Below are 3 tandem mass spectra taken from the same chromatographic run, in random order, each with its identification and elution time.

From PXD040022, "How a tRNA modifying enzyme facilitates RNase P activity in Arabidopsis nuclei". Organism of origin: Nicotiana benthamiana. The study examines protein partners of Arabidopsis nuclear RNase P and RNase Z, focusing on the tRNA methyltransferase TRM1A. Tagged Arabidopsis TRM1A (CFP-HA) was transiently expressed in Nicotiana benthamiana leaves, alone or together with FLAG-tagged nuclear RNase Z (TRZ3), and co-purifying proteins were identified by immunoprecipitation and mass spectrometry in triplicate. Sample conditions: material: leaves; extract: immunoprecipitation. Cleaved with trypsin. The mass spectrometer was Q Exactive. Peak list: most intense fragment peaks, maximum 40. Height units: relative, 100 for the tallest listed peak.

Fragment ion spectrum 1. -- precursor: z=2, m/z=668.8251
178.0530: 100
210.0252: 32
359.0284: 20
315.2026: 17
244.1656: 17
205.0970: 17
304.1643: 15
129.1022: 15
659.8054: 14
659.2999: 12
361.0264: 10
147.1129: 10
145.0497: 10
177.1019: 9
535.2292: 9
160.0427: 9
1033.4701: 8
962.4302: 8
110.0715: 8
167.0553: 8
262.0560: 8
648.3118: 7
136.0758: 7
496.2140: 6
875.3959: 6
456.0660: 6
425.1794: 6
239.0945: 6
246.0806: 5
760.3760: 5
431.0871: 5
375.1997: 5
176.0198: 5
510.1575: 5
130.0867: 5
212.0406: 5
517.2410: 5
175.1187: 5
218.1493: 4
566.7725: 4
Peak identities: y1 +K at 147.1129, y2 +A at 218.1493, y3 +P at 315.2026, y7 at 760.3760, y8 +N[Deamidated] at 875.3959, y9 +S at 962.4302, y10 +A at 1033.4701, y10^2+ at 517.2410, y11^2+ +V at 566.7725, b2 +GF at 205.0970, b3 +V at 304.1643, b4 +A at 375.1997, y1-H2O at 129.1022, y1-NH3 at 130.0867, a2 at 177.1019, precursor-H2O^2+ at 659.8054
Sequences that fit:
1. GFVASN[Deamidated]SKDDPAK (98%)
Recorded at 44.4 min

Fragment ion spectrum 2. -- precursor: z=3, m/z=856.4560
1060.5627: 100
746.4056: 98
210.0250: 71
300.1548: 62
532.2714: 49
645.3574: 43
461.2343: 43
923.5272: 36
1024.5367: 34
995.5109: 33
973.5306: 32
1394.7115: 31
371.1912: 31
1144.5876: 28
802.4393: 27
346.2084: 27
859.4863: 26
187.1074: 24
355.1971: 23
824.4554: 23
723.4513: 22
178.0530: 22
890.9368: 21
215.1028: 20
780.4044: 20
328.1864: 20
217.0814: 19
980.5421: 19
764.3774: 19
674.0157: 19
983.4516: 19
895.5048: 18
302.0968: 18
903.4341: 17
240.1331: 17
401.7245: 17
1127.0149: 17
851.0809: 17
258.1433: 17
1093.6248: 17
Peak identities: y3 +AQK at 346.2084, y4 +D at 461.2343, y5 +A at 532.2714, y6 +L at 645.3574, y7 +T at 746.4056, y8 +L at 859.4863, y9 +N at 973.5306, y10 +S at 1060.5627, b3 +AVE at 300.1548, b4 +A at 371.1912, b8 at 824.4554, b9 +V at 923.5272, b10 +G at 980.5421, b11 +L at 1093.6248, b14 +GDE at 1394.7115, y2-NH3 at 258.1433, int. GDE at 302.0968, int. PEK at 355.1971
Sequences that fit:
1. AVEAPEKVVGLGDEISNLTLADAQK (99%)
Recorded at 140.2 min

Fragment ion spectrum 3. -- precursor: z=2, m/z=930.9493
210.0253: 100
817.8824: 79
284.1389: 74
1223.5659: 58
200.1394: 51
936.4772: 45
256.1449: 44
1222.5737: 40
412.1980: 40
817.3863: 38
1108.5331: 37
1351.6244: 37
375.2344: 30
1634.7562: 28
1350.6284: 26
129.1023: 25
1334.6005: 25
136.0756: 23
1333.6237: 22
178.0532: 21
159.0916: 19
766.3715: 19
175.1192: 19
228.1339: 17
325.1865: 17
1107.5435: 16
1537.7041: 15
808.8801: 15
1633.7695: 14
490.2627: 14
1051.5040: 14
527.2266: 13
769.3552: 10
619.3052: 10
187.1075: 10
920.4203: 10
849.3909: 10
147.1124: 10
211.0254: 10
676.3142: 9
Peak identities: y1 +R at 175.1192, y3 +SL at 375.2344, y4 +D at 490.2627, y5 +E at 619.3052, y6 +F at 766.3715, y8 +GL at 936.4772, y9 +N[Deamidated] at 1051.5040, y10 +G at 1108.5331, y11 +N at 1222.5737, y12 +Q at 1350.6284, y14 +PW at 1633.7695, y14^2+ at 817.3863, b2 +NL at 228.1339, b3 +P at 325.1865, y14-NH3^2+ at 808.8801, a2 at 200.1394, int. PWQ at 412.1980, immonium W at 159.0916, y12 isotope at 1351.6244
Sequences that fit:
1. NLPWQNGN[Deamidated]GLFEDSLR (98%)
Recorded at 139.8 min